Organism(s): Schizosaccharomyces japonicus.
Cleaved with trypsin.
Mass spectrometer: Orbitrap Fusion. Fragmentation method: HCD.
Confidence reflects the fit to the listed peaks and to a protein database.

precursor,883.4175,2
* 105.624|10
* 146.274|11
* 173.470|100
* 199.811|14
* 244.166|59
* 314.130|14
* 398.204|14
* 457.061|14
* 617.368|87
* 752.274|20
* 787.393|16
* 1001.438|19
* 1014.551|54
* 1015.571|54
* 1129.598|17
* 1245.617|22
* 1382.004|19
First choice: AFDTSDDPTAQPYLPK
Estimated confidence: fairly confident, 90%
Other possibilities: none close
Modified residues: none
Elemental formula: C79H116N18O28
Theoretical neutral mass: 1764.8206 Da
Intensity explained: 46%
Precursor neutral mass: 1764.820 Da
Annotated peaks: 244.166: y2; 398.204: int(PTAQ); 617.368: y5; 752.274: b7; 1014.551: y9; 1129.598: y10